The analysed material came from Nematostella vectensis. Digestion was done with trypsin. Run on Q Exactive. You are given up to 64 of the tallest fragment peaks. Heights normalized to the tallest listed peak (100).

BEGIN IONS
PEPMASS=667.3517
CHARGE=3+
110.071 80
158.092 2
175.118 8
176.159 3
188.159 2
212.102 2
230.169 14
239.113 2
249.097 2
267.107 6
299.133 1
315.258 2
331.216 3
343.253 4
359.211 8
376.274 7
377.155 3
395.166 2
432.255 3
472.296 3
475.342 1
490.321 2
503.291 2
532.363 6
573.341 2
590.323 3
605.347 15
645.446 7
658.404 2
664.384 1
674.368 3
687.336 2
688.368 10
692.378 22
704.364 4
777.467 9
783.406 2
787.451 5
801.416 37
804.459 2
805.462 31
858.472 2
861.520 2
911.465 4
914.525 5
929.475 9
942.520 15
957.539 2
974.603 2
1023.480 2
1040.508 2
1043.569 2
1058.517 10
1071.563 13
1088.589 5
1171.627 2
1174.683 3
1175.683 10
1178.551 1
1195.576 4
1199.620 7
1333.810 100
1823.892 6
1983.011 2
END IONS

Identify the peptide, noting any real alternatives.
(tmt)-IFDSLHEQPNSASGLR
P(correct): 0.99

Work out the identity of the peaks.
110.071 = imm. H, 158.092 = y(1)-NH3, 175.118 = y(1), 212.102 = PN internal, 230.169 = whole tag, 239.113 = HE-CO internal, 249.097 = HE-H2O internal, 267.107 = HE internal, 299.133 = PNS internal, 315.258 = a(1), 343.253 = b(1), 377.155 = HEQ-H2O internal, 395.166 = HEQ internal, 432.255 = y(4), 490.321 = b(2), 503.291 = y(5), 590.323 = y(6), 605.347 = b(3), 664.384 = a(4), 674.368 = b(4)-H2O, 687.336 = y(7)-NH3, 692.378 = b(4), 704.364 = y(7), 777.467 = a(5), 783.406 = y(8)-H2O, 787.451 = b(5)-H2O, 801.416 = y(8), 805.462 = b(5), 911.465 = y(9)-H2O, 914.525 = a(6), 929.475 = y(9), 942.520 = b(6), 1040.508 = y(10)-H2O, 1043.569 = a(7), 1058.517 = y(10), 1071.563 = b(7), 1171.627 = a(8), 1178.551 = y(11)-NH3, 1195.576 = y(11), 1199.620 = b(8)

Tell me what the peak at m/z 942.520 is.
You are looking at b(6) at m/z 942.520, which corresponds to the first 6 residues (IFDSLH), charge 1+.